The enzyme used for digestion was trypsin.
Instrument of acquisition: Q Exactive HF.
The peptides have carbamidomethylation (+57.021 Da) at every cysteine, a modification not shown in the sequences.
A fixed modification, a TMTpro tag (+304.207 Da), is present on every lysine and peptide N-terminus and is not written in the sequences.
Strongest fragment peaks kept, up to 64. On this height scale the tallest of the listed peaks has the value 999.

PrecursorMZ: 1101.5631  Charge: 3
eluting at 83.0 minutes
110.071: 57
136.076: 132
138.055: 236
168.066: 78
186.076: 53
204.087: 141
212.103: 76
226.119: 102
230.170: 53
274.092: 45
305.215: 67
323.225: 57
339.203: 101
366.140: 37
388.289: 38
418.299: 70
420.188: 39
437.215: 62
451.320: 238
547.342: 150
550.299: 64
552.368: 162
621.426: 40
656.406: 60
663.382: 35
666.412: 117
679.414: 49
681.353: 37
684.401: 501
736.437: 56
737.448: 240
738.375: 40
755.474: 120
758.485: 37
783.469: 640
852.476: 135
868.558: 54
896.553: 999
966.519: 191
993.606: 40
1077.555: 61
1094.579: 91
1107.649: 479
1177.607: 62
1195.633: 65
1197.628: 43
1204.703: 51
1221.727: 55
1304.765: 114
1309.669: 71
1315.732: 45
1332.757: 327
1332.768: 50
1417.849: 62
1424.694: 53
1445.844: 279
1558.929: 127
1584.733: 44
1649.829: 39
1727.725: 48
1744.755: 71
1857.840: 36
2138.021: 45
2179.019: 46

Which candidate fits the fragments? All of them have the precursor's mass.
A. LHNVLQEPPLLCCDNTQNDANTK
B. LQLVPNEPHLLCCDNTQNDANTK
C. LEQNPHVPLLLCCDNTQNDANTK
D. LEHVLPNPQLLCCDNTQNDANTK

The answer is D.

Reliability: very high
Interpreted peaks: {"y1": 451.320, "y2": 552.368, "y3": 666.412, "y4": 737.448, "y5": 852.476, "y6": 966.519, "y7": 1094.579, "y8": 1195.633, "y9": 1309.669, "y10": 1424.694, "y11": 1584.733, "y12": 1744.755, "y13": 1857.840, "b1": 418.299, "b2": 547.342, "b3": 684.401, "b4": 783.469, "b5": 896.553, "b6": 993.606, "b7": 1107.649, "b8": 1204.703, "b9": 1332.757, "b10": 1445.844, "b11": 1558.929, "y7-NH3": 1077.555, "y8-H2O": 1177.607, "y12-NH3": 1727.725, "y16-NH3": 2179.019, "b9-NH3": 1315.732, "a3": 656.406, "a4": 755.474, "a5": 868.558, "a9": 1304.765, "a10": 1417.849, "internal PN": 212.103, "internal PQ": 226.119, "internal PQL": 339.203, "internal PNPQ": 437.215, "internal PNPQL": 550.299, "internal PNPQLL": 663.382, "imm H": 110.071, "intact tag": 305.215}